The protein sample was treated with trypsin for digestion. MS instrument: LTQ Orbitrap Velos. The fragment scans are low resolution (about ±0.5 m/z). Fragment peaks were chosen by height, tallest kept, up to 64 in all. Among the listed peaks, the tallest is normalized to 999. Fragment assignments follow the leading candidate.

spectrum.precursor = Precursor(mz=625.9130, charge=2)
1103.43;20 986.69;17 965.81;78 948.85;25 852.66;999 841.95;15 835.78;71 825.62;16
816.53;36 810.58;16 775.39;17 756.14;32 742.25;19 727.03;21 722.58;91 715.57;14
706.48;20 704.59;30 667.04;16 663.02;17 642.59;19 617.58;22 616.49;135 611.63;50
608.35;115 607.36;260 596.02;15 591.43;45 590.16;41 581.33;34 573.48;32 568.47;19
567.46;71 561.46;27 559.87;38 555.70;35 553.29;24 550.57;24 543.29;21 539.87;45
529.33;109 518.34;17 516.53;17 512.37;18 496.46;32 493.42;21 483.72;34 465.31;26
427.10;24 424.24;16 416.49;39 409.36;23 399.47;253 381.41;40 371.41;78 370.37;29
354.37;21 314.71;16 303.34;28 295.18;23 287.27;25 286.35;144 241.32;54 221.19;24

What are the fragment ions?
ion	m/z
b3	286.35
y2	303.34
a4	371.41
b4-H2O	381.41
b4	399.47
y3	416.49
y7^2+	427.10
y8^2+	483.72
b5	496.46
y4	529.33
b6-H2O	591.43
b7-H2O	704.59
b7	722.58
y7	852.66
y8	965.81

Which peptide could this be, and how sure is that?
TALLPILILQR, very high, 99%